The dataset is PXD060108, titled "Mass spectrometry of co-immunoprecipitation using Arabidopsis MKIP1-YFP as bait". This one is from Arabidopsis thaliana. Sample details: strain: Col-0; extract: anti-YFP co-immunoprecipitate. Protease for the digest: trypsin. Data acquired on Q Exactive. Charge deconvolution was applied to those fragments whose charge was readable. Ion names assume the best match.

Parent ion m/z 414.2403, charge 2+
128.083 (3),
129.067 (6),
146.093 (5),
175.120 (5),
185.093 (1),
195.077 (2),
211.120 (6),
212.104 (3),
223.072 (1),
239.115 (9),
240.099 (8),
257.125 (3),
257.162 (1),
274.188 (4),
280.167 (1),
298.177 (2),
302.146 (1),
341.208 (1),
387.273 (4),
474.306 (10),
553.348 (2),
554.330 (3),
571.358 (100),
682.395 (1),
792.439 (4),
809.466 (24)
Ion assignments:
m/z 175.120: y1 +R
m/z 274.188: y2 +V
m/z 387.273: y3 +I
m/z 474.306: y4 +S
m/z 571.358: y5 +P
m/z 257.125: b2 +QQ
m/z 257.162: y2-NH3
m/z 553.348: y5-H2O
m/z 554.330: y5-NH3
m/z 682.395: y6-NH3
m/z 341.208: y6-H2O++
m/z 239.115: b2-H2O
m/z 240.099: b2-NH3
m/z 185.093: internal-PS
m/z 280.167: internal-PSI-H2O
m/z 298.177: internal-PSI
Putative peptide: QQPSIVR [99%]
Modifications: none | Error: -0.1 ppm | Backbone bonds with an ion: 5 of 6 | Neutral mass: 826.466 Da